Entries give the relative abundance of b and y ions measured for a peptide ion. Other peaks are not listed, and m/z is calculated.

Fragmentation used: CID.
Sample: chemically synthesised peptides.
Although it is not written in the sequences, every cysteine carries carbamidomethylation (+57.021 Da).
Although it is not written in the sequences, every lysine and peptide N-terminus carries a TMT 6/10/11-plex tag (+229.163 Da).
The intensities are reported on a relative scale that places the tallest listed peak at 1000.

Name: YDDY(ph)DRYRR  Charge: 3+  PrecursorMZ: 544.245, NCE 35
- {175.119, 110} (y1)
- {247.645, 40} (y3^2)
- {325.696, 560} (y4^2)
- {331.220, 10} (y2)
- {393.234, 20} (b1)
- {494.283, 80} (y3)
- {504.724, 720} (y6^2)
- {508.260, 550} (b2)
- {562.238, 250} (y7^2)
- {569.226, 80} (b6^2)
- {619.751, 50} (y8^2)
- {623.287, 1000} (b3)
- {650.385, 40} (y4)
- {728.808, 600} (b8^2)
- {866.317, 10} (b4)
- {981.344, 290} (b5)

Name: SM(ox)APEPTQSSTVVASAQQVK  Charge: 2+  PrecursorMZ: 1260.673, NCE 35
- {376.276, 200} (y1)
- {464.238, 100} (b2)
- {475.344, 200} (y2)
- {535.275, 200} (b3)
- {603.403, 200} (y3)
- {731.461, 200} (y4)
- {761.370, 500} (b5)
- {802.498, 300} (y5)
- {889.530, 600} (y6)
- {959.471, 100} (b7)
- {960.568, 800} (y7)
- {993.539, 200} (y17^2)
- {1059.636, 700} (y8)
- {1087.529, 200} (b8)
- {1158.704, 200} (y9)
- {1346.784, 200} (y11)
- {1433.816, 400} (y12)
- {1461.709, 300} (b12)
- {1560.778, 400} (b13)
- {1561.875, 400} (y13)
- {1631.815, 300} (b14)
- {1718.847, 100} (b15)
- {1759.975, 1000} (y15)
- {1986.071, 600} (y17)

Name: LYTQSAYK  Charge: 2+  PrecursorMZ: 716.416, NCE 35
- {343.254, 490} (b1)
- {376.276, 460} (y1)
- {506.318, 420} (b2)
- {539.339, 370} (y2)
- {545.293, 110} (y7^2)
- {607.365, 280} (b3)
- {610.376, 220} (y3)
- {697.408, 570} (y4)
- {735.424, 330} (b4)
- {822.456, 170} (b5)
- {825.467, 240} (y5)
- {893.493, 210} (b6)
- {926.514, 610} (y6)
- {1056.556, 350} (b7)
- {1089.578, 1000} (y7)

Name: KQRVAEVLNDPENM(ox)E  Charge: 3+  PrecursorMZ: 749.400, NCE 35
- {295.096, 10} (y2)
- {409.139, 20} (y3)
- {521.350, 10} (b5^2)
- {538.181, 40} (y4)
- {585.872, 50} (b6^2)
- {635.234, 230} (y5)
- {691.948, 60} (b8^2)
- {806.483, 1000} (b10^2)
- {855.009, 10} (b11^2)
- {919.530, 160} (b12^2)
- {976.552, 80} (b13^2)
- {977.388, 110} (y8)
- {1050.070, 10} (b14^2)

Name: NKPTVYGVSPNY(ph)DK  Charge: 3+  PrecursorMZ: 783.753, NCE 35
- {344.213, 30} (b1)
- {351.239, 140} (b2^2)
- {376.276, 260} (y1)
- {399.766, 10} (b3^2)
- {424.691, 20} (y4^2)
- {450.289, 80} (b4^2)
- {473.218, 20} (y5^2)
- {491.303, 110} (y2)
- {499.824, 120} (b5^2)
- {581.355, 30} (b6^2)
- {609.866, 30} (b7^2)
- {659.400, 70} (b8^2)
- {676.310, 30} (y9^2)
- {701.471, 140} (b2)
- {702.916, 80} (b9^2)
- {725.844, 130} (y10^2)
- {734.332, 750} (y3)
- {751.443, 1000} (b10^2)
- {824.895, 30} (y12^2)
- {848.375, 70} (y4)
- {899.571, 10} (b4)
- {929.979, 30} (b12^2)
- {987.492, 230} (b13^2)
- {998.640, 30} (b5)
- {1003.524, 20} (y13^2)
- {1317.793, 10} (b8)
- {1351.613, 30} (y9)
- {1450.682, 10} (y10)
- {1648.782, 20} (y12)

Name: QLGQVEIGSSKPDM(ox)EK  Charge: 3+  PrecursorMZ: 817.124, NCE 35
- {358.229, 130} (b1)
- {376.276, 180} (y1)
- {471.313, 100} (b2)
- {505.318, 40} (y2)
- {528.334, 60} (b3)
- {611.349, 40} (y6^2)
- {652.354, 210} (y3)
- {654.865, 30} (y7^2)
- {656.393, 130} (b4)
- {698.381, 40} (y8^2)
- {726.892, 110} (y9^2)
- {755.461, 110} (b5)
- {767.381, 140} (y4)
- {783.434, 170} (y10^2)
- {793.469, 540} (b11^2)
- {841.996, 30} (b12^2)
- {847.955, 70} (y11^2)
- {864.433, 210} (y5)
- {884.504, 200} (b6)
- {897.490, 70} (y12^2)
- {899.509, 1000} (b13^2)
- {961.519, 30} (y13^2)
- {973.027, 40} (b14^2)
- {990.030, 110} (y14^2)
- {997.588, 100} (b7)
- {1037.548, 190} (b15^2)
- {1046.572, 220} (y15^2)
- {1054.609, 50} (b8)
- {1141.641, 40} (b9)
- {1221.691, 10} (y6)
- {1228.673, 30} (b10)
- {1452.777, 20} (y9)

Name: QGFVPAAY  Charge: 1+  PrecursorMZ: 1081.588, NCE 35
- {358.229, 90} (b1)
- {415.250, 130} (b2)
- {421.208, 20} (y4)
- {562.319, 730} (b3)
- {661.387, 1000} (b4)
- {758.440, 30} (b5)
- {829.477, 240} (b6)
- {900.514, 430} (b7)